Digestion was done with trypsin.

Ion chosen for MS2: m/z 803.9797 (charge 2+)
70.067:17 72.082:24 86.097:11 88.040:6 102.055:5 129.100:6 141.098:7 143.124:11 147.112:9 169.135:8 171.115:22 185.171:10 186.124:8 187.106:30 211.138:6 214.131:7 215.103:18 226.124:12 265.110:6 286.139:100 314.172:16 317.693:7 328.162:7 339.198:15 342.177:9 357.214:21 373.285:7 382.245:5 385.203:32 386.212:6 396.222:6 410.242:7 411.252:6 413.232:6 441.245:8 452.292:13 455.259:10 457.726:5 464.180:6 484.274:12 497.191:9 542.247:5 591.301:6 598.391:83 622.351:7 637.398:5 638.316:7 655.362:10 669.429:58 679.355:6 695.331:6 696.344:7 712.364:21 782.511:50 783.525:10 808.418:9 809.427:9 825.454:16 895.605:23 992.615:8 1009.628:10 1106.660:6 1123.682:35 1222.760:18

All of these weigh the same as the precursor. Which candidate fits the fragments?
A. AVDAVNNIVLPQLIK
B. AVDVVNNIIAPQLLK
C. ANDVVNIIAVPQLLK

(B)

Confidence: 0.99
Fragment matches:
286.139 b3
598.391 y5
669.429 y6
782.511 y7
1123.682 y10
385.203 b4
187.106 int VD-CO
72.082 imm V
895.605 y8
171.115 b2
712.364 b7
357.214 a4
215.103 int VD
1222.760 y11
70.067 imm P
825.454 b8
314.172 int VDV
339.198 int PQL
452.292 int PQLL
484.274 b5
86.097 imm L/I
783.525 y7 M+1
455.259 int NNII
1009.628 y9
809.427 b8-NH3 M+1
808.418 b8-NH3
342.177 int NNI
147.112 y1
441.245 int VNNI
992.615 y9-NH3
373.285 y3
410.242 int IAPQ
328.162 int VNN
695.331 b7-NH3
129.100 y1-H2O
88.040 imm D
1106.660 b11
386.212 b4 M+1